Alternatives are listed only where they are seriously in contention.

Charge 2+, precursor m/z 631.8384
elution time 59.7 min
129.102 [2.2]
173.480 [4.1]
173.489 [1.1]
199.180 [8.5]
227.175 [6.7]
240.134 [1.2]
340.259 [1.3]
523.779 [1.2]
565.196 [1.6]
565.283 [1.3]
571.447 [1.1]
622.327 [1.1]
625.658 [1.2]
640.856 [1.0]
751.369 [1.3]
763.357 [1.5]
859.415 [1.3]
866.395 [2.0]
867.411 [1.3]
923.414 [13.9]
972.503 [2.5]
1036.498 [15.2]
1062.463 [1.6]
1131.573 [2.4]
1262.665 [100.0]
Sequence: LLLGDESM[Oxidation]QKL [0.99]
PTMs: oxidation on M8
Elemental formula: C54H95N13O19S
Error: +2.7 ppm
Cleavages seen: 6 of 10
Peak labels: 622.33 = y5, 751.37 = y6, 866.40 = y7, 923.41 = y8, 1036.50 = y9, 227.18 = b2, 340.26 = b3, 1131.57 = b10, 859.42 = y8-CH4SO, 972.50 = y9-CH4SO, 199.18 = a2, 1262.67 = p

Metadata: The sample is from Homo sapiens. Conditions of this sample: run type: fraction series; strain: SK-N-MC expressing HLA-A*02:01; material: cells; health: Ewing sarcoma; treatment: untreated; extract: HLA class I peptides (bb7.2 immunoprecipitation); fraction: 4. Note that the peptides were measured with no protease digestion. The experiment used Orbitrap Fusion as its mass spectrometer.